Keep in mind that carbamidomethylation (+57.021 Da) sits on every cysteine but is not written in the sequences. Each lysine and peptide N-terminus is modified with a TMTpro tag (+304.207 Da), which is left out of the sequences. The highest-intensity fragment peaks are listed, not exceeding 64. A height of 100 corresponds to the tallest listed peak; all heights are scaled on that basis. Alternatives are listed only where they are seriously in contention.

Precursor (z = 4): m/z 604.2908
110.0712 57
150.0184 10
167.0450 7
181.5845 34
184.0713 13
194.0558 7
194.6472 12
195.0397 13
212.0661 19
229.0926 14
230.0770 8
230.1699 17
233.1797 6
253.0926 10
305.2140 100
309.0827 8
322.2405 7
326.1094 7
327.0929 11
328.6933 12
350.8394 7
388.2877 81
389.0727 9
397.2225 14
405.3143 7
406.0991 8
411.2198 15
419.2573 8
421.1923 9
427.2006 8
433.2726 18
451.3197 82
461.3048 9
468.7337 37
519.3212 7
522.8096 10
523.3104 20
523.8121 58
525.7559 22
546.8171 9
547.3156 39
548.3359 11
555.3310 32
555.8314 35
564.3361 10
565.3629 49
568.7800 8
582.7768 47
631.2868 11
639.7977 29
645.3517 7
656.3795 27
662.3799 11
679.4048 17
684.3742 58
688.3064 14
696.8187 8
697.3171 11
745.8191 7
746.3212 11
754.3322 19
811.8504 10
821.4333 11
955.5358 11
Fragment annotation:
y1 +K: 451.3197
y2 +N: 565.3629
y3 +N: 679.4048
y7++: 568.7800
b1 +Q: 433.2726
b2 +N: 547.3156
b3 +H: 684.3742
b4 +H: 821.4333
b4++: 411.2198
b5++ +D: 468.7337
b6++ +N: 525.7559
b6+++: 350.8394
b7++ +N: 582.7768
b8++ +N: 639.7977
b9++ +N: 696.8187
b10++ +D: 754.3322
y2-NH3: 548.3359
y3-NH3: 662.3799
b8-NH3++: 631.2868
b9-NH3++: 688.3064
b10-NH3++: 745.8191
a2: 519.3212
a3: 656.3795
internal NN: 229.0926
internal DN: 230.0770
internal HD: 253.0926
imm. H: 110.0712
intact tag: 305.2140
b9++ isotope: 697.3171
b10-NH3++ isotope: 746.3212
Peptide call: QNHHDNNNNDNNNNK
Confidence: almost certain, 99%
Could also be: none close
Modifications: only the fixed ones; Formula: C83[13C]14H150N32[15N]4O36; Monoisotopic mass: 2413.1365 Da; Precursor error: -1.0 ppm; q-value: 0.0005; Taxon: Plasmodium falciparum; Measured neutral mass: 2413.134 Da

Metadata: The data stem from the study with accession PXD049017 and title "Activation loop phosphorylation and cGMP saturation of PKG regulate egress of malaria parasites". Biological source: Plasmodium falciparum 3D7. Recorded for this sample: strain: 3D7; material: schizonts; treatment: compound 2 for 2 h then washout for 15 min; extract: phosphopeptides (SMOAC TiO2 and Fe-NTA), high pH reversed-phase fraction; tmt mix: PKG-GFP control, pkg T695A and pkg T695E lines (rapamycin treated), 3 biological x 2 technical replicates; fraction: 4. Proteins were subjected to digestion with trypsin. Acquired on Orbitrap Eclipse with HCD.